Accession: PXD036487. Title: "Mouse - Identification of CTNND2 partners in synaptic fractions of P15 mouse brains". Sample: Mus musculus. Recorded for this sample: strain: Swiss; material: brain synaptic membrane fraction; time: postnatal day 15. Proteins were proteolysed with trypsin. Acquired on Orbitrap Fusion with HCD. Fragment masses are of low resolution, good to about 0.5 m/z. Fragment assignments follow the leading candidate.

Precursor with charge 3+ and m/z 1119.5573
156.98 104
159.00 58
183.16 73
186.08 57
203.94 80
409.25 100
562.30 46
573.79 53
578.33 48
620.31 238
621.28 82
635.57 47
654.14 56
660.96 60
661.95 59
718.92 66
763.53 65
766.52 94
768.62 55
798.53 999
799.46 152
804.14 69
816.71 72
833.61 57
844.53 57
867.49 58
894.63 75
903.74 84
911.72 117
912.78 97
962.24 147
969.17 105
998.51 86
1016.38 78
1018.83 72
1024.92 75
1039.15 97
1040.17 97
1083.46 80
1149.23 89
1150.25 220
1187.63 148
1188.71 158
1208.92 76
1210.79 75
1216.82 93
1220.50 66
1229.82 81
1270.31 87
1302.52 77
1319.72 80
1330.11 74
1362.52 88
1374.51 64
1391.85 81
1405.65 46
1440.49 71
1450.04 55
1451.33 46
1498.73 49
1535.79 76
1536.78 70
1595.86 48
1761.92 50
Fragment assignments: 620.31 y6, 1187.63 y11, 1302.52 y12 +D, 1498.73 y14 +PV, 1595.86 y15 +P, 798.53 y15^2, 911.72 y17^2 +PE, 962.24 y18^2 +T, 1220.50 b10, 1535.79 b13 +TLT, 768.62 b13^2, 1761.92 b15 +PE, 156.98 y1-18, 409.25 y4-17, 186.08 a2, 1319.72 b23^2 or y24-18^2, 621.28 y6+i, 1536.78 b13+i
Hits:
  VNMISREQFDTLTPEPPVDPNQEVPPGPPR, probability 0.90
Error: -0.2 ppm
Backbone bonds with an ion: 8 of 29
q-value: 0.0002
Source protein: La-related protein 1 (Larp1, Q6ZQ58)
Species: Mus musculus
Order not shown by the fragments: V1-D10, T11-L12, P14-E15, P17-V18, P20-V24, P25-R30